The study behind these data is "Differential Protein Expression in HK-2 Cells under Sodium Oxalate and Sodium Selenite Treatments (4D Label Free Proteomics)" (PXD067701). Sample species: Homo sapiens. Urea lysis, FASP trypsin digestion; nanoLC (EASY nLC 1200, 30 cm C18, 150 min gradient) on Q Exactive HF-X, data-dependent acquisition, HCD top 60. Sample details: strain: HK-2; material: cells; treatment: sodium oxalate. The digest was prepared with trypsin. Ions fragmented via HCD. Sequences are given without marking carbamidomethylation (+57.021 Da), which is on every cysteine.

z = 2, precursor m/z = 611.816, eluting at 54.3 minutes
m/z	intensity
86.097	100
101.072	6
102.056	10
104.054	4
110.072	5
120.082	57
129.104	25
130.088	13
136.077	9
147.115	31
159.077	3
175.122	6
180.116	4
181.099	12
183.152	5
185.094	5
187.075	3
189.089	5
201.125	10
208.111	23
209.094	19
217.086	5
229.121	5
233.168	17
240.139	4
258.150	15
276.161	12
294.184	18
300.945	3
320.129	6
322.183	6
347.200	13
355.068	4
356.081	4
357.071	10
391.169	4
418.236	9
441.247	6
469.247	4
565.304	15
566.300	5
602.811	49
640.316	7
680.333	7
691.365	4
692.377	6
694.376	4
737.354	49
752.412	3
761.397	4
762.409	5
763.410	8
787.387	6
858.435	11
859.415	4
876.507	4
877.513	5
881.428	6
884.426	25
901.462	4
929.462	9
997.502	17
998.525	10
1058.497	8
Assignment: QPLFGDFAAEK [99%]
Modified residues: none
Theoretical neutral mass: 1221.6030 Da
Backbone bonds with an ion: 9 of 10
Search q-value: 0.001
From protein: Ribosome biogenesis regulatory protein homolog (RRS1, Q15050)
Position in protein: 255-265
Peptide ends: one end was not made by the enzyme
Residues the ladder does not order: Q1-P2
Matched peaks: 86.097 (imm. L/I), 120.082 (imm. F), 737.354 (y7), 602.811 (precursor-H2O^2), 147.115 (y1), 884.426 (y8), 129.104 (y1-H2O), 208.111 (b2-H2O), 209.094 (b2-NH3), 997.502 (y9), 565.304 (y5), 258.150 (y2-H2O), 130.088 (y1-NH3), 347.200 (y3), 276.161 (y2), 858.435 (b8-H2O), 102.056 (imm. E), 929.462 (b9-H2O), 418.236 (y4), 1058.497 (b10-H2O), 640.316 (b6-H2O), 680.333 (y6), 320.129 (int(FGD)), 101.072 (a1), 322.183 (b3-NH3), 787.387 (b7-H2O), 859.415 (b8-NH3), 469.247 (b4-NH3), 391.169 (int(GDFA))